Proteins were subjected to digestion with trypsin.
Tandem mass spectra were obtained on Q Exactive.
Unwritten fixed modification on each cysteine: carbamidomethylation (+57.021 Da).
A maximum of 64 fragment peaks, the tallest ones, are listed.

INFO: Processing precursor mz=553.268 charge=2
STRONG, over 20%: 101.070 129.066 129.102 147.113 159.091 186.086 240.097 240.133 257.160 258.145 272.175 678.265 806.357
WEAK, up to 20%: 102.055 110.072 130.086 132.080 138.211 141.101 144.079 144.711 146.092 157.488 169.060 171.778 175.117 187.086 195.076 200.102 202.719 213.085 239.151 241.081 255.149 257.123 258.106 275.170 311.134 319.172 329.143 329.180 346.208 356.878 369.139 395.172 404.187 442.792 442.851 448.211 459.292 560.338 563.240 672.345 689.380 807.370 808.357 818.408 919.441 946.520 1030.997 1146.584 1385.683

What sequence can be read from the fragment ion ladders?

Taking the precursor at m/z 553.268 with its charge of 2+, we get a neutral mass of 1104.521 Da.

y series from the C-terminal end, starting value H2O + H+ (19.018):
y1 175.117: +156.099 = R
y3 319.172: +144.055 = possibly G + S
y4 448.211: +129.039 = E
y5 563.240: +115.029 = D
y6 678.265: +115.025 = D
y7 806.357: +128.092 = K
y8 919.441: +113.084 = L/I
Delta mass, final y ion to intact peptide (MH+): 186.09 = W

From these steps alone: WLKDDE<gap 144.055>R. Mass does not tell L from I, so L stands for either.

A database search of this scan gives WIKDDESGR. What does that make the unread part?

Gap 144.055 -> SG (144.053)
Its calculated mass is 1104.520 Da, and the precursor gives 1104.521.

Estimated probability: 0.99
Fragment matches: 102.055 (imm. E) | 159.091 (imm. W) | 175.117 (y1) | 272.175 (a2) | 319.172 (y3) | 395.172 (y7-NH3++) | 448.211 (y4) | 563.240 (y5) | 678.265 (y6) | 806.357 (y7) | 919.441 (y8)
Probable second peptide in the scan: AGQEQAEKEETLAQK (3+, m/z 553.94): 129.066 (b2) | 147.113 (y1) | 257.123 (b3) | 275.170 (y2) | 346.208 (y3) | 459.292 (y4) | 560.338 (y5) | 689.380 (y6) | 1146.584 (y10)